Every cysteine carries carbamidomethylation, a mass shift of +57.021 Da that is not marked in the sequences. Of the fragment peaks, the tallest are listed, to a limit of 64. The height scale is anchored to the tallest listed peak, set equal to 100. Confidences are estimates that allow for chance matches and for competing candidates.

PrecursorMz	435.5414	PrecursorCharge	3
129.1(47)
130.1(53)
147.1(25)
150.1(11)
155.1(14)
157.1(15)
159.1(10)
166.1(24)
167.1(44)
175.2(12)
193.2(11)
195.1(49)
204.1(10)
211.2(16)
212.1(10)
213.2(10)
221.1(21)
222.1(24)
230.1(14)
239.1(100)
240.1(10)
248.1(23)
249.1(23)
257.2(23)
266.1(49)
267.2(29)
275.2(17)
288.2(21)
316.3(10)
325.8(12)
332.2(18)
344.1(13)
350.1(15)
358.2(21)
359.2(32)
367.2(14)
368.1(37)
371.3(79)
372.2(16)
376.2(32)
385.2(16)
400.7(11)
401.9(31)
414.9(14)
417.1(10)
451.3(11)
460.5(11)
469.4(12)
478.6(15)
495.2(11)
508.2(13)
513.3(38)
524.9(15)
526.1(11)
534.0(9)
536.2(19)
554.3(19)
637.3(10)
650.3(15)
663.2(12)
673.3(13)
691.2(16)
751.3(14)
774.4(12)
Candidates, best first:
1) THEWTHHQTK (prob. 99%)
Mods: none | Chemical formula: C57H81N19O17 | Theoretical neutral mass: 1303.6058 Da | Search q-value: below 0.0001 | Protein: Chromodomain-helicase-DNA-binding protein 1 (CHD1, O14646) | Protein positions: 573-582 | Neutral mass: 1303.602 Da | Order not fixed by the main ion series: none
Peak assignments:
129.1 y1-H2O
130.1 y1-NH3
147.1 y1
159.1 imm W
211.2 a2
221.1 b2-H2O
230.1 y2-H2O
239.1 b2
248.1 y2
325.8 y5^2+
350.1 b3-H2O
359.2 y3-NH3
368.1 b3
376.2 y3
401.9 y9^3+
469.4 y7^2+
495.2 y4-H2O
513.3 y4
534.0 y8^2+
536.2 b4-H2O
554.3 b4
637.3 b5-H2O
650.3 y5
751.3 y6

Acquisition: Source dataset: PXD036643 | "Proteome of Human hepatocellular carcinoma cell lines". Sample from Homo sapiens. The peptides result from digestion with trypsin. The instrument in this experiment was Q Exactive HF; ions were fragmented by HCD. Fragments were measured at unit resolution, so match them within 0.5 m/z.